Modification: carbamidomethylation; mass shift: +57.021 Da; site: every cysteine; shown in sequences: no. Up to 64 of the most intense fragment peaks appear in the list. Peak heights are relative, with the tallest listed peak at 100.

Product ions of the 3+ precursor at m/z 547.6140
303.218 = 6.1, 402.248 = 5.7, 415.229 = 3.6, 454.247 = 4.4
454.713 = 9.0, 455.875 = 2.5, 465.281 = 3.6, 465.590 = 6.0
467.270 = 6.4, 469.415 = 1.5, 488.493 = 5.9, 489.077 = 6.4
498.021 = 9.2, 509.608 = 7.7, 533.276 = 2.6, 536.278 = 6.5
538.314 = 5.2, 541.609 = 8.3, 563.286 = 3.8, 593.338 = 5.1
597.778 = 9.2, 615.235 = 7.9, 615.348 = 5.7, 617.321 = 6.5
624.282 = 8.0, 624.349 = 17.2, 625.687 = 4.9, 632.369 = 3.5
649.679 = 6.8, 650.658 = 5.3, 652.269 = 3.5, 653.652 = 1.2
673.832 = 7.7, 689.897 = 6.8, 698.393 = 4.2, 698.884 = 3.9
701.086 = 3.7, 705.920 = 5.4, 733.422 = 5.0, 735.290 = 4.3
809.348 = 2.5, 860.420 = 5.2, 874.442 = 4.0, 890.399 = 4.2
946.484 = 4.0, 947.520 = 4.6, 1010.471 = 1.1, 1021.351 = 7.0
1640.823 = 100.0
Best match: DMFATKDVTEVTKR
Reliability: 0.99
Other possibilities: none close
PTMs: none; Theoretical neutral mass: 1639.8240 Da; Bond coverage: 8 of 13; From protein: Uncharacterized protein (CHLRE_16g680000v5, A8J3U9); Residues: 110-123; Taxon: Chlamydomonas reinhardtii; Measured neutral mass: 1639.820 Da
Annotated peaks: precursor+ = 1640.823, y11++ = 624.349, b8++ = 454.713, precursor-H2O+++ = 541.609, y2+ = 303.218, y12+++ = 465.590, y5-NH3+ = 615.348, y9++ = 538.314, y6+ = 733.422, y8+ = 947.520, b8-H2O+ = 890.399, y5+ = 632.369, b7+ = 809.348

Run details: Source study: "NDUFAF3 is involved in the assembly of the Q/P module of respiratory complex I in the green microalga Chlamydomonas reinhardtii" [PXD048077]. The sample material stems from Chlamydomonas reinhardtii. The study asks how mitochondrial complex I, including the ferredoxin bridge and carbonic anhydrase domain, is assembled in Chlamydomonas reinhardtii, focusing on the assembly factor NDUFAF3. Mitochondria from a strain with C-terminally 3xFLAG-tagged NDUFAF3 were used for anti-FLAG immunoprecipitations, compared with wild-type mitochondria. Protein G immunoprecipitations with or without TYKY antibodies were also run, and interacting proteins were identified by mass spectrometry. Sample details: material: purified mitochondria; extract: immunoprecipitation eluate. Protease used: trypsin. Recorded on Q Exactive.